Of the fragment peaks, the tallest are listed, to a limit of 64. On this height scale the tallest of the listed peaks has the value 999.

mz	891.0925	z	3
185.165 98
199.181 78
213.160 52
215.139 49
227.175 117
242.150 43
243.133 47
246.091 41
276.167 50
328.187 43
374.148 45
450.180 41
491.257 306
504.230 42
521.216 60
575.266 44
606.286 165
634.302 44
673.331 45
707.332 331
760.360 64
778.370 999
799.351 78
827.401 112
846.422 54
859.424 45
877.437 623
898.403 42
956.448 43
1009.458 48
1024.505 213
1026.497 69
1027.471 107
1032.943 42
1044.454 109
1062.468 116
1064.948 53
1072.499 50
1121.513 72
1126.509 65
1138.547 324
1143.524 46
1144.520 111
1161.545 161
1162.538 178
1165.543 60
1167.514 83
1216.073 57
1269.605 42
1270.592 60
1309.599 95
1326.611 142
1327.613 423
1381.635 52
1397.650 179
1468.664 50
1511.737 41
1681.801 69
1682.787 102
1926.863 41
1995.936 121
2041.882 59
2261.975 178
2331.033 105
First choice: VLDSNGSGSTSGVIAGMNFVATDSQTR
Probability: 0.99
Formula: C109H179N33O43S
Theoretical neutral mass: 2670.2555 Da
Error: +0.1 ppm
Share of listed intensity explained: 62%
Cleavages seen: 14 of 26
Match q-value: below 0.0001
Residues whose order the peaks leave open: V1-L2, S4-G12, G16-M17, S24-Q25, T26-R27
Peak annotations:
185.165,a2
213.160,b2
242.150,IAG internal
246.091,MN internal
276.167,y2
328.187,b3
374.148,AGMN internal
450.180,GMNF internal
491.257,y4
606.286,y5
707.332,y6
760.360,y7-H2O
778.370,y7
799.351,b9-H2O
859.424,y8-H2O
877.437,y8
1024.505,y9
1044.454,b12-H2O
1062.468,b12
1121.513,y10-NH3
1138.547,y10
1143.524,b13-H2O
1144.520,b13-NH3
1161.545,b13
1162.538,b13 13C
1326.611,y12
1397.650,y13

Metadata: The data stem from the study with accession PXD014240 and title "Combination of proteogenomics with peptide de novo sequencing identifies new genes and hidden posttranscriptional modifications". The sample was sourced from Sordaria macrospora. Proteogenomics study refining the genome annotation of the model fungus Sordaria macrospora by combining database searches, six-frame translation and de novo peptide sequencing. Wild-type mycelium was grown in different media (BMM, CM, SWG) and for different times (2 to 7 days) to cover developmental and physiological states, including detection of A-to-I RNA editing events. Sample conditions: strain: R19027 (wild type); genotype: wild type; genome: PRJNA391581; material: mycelium; time: 7 days; medium: BMM liquid medium; method: trypsin digestion, pH 8. The peptides result from digestion with trypsin.